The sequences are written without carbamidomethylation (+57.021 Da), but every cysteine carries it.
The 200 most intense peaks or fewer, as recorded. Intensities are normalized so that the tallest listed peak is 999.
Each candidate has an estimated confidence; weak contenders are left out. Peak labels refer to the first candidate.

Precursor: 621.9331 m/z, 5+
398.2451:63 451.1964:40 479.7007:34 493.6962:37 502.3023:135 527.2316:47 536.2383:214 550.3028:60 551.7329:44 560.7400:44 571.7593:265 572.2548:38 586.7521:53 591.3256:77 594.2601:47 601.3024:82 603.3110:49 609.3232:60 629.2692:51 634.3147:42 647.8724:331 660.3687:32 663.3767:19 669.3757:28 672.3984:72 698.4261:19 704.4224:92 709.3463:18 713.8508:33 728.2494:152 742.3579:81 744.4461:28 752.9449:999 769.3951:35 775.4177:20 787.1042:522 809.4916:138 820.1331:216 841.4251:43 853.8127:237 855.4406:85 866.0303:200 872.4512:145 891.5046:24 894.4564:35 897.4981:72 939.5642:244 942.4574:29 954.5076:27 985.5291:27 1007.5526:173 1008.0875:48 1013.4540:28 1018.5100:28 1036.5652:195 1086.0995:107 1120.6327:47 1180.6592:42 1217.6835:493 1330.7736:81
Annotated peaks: 550.3028: y4 | 663.3767: y5 | 897.4981: y7 | 591.3256: y9²⁺ | 647.8724: y10²⁺ | 704.4224: y11²⁺ | 752.9449: y12²⁺ | 502.3023: y12³⁺ | 809.4916: y13²⁺ | 866.0303: y14²⁺ | 939.5642: y15²⁺ | 1008.0875: y16²⁺ | 672.3984: y16³⁺ | 787.1042: y20³⁺ | 820.1331: y21³⁺ | 853.8127: y22³⁺ | 769.3951: b21³⁺ | 1036.5652: y8-NH3 | 744.4461: y12-NH3²⁺ | 1018.5100: b19-NH3²⁺
Suggested sequence: GVM[Oxidation]DQTVGEGTHFLIPILQRPHIFDIR - confident
PTMs: oxidation on M3
Share of listed intensity explained: 56%
Bond coverage: 15 of 26
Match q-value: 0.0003
From protein: Prohibitin-3, mitochondrial (PHB3, O04331)
Location: 49-75
Protein's organism: Arabidopsis thaliana
Observed mass: 3104.629 Da

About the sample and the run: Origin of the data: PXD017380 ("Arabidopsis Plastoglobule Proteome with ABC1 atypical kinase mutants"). Sampled organism(s): Arabidopsis thaliana. Conditions of this sample: strain: Col-0; time: 2.5 weeks growth; medium: soil, 16 hour photoperiod. Proteolysis was carried out with trypsin. The mass spectrometer was Q Exactive.